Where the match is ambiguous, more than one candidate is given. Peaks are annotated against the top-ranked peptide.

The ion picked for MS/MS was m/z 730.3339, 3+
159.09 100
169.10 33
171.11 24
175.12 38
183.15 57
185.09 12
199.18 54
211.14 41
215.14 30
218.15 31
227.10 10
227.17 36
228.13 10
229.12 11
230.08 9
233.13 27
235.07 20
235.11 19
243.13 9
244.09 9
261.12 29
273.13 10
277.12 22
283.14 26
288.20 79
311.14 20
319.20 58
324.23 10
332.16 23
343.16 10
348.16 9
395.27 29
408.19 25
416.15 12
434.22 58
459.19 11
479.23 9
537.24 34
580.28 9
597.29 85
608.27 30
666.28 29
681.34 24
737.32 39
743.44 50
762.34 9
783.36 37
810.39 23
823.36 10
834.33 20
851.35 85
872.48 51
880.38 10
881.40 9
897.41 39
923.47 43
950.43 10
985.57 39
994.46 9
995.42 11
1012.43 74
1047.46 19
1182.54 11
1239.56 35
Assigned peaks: 218.15 is y2 +AK, 319.20 is y3 +T, 434.22 is y4 +D, 597.29 is y5 +Y, 783.36 is y6 +W, 897.41 is y7 +N, 1012.43 is y8 +D, 1182.54 is y10 +GI, 1239.56 is y11 +G, 169.10 is b2 +AP, 332.16 is b3 +Y, 479.23 is b4 +F, 608.27 is b5 +E, 737.32 is b6 +E, 851.35 is b7 +N, 950.43 is b8 +V, 880.38 is y7-NH3, 995.42 is y8-NH3, 834.33 is b7-NH3, 580.28 is a5, 823.36 is a7, 171.11 is int. GI, 228.13 is int. GGI, 229.12 is int. ID, 230.08 is int. DN, 233.13 is int. PY-CO, 244.09 is int. EN, 261.12 is int. PY, 277.12 is int. FE, 283.14 is int. YF-CO, 311.14 is int. YF, 343.16 is int. ENV, 408.19 is int. PYF, 416.15 is int. DNW, 537.24 is int. PYFE, 666.28 is int. PYFEE, 159.09 is imm W
Leading candidate: APYFEENVGGIDNWYDTAK - near certain
Molecular formula: C100H137N23O33 | Intensity explained: 60% | Bonds covered: 15 of 18 | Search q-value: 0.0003 | Source protein: Inactive deaminase YJL070C (YJL070C, P40361) | Residues: 832-850 | Order not shown by the fragments: A1-P2, G10-I11, A18-K19

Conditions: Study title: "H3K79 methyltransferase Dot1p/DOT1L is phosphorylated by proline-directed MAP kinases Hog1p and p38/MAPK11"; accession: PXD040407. This one is from Saccharomyces cerevisiae. Sample conditions: material: purified Dot1p protein (gel band). The protease used was trypsin. Acquisition instrument: Q Exactive HF.